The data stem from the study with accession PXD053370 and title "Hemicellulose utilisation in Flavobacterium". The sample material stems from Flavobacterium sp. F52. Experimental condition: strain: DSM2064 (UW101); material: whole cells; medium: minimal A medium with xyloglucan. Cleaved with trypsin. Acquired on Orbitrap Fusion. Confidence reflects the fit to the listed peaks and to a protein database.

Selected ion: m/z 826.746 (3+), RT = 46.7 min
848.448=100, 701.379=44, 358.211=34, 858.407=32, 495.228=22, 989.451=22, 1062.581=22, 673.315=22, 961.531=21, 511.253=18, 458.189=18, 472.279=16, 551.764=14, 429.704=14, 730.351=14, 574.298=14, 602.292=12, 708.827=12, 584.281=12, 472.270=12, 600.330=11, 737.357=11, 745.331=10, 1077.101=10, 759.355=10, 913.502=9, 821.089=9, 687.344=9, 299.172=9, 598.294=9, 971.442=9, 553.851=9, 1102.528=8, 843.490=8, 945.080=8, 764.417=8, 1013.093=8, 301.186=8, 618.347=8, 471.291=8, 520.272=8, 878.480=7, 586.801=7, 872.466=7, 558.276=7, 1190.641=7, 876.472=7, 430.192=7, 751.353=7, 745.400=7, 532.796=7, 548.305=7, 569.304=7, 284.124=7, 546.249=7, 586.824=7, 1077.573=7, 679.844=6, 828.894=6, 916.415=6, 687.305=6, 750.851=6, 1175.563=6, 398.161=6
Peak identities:
  301.186 y3
  358.211 y4
  471.291 y5
  600.330 y6
  701.379 y7
  848.448 y8
  961.531 y9
  1062.581 y10
  1190.641 y12
  745.400 y15++
  602.292 b5
  730.351 b6
  858.407 b7
  989.451 b8
  1102.528 b9
  472.270 y9-H2O++
  586.824 y12-H2O++
  679.844 y14-H2O++
  584.281 b5-H2O
  971.442 b8-H2O
  574.298 a5
Leading candidate: WTQSVQQMIADGATLFTEIGPGK
Assignment confidence: 0.99
PTMs: none
Formula: C110H172N28O35S
Backbone bonds with an ion: 14 of 22
Stretches of unproven order: W1-V5, A10-D11, G12-A13, P21-K23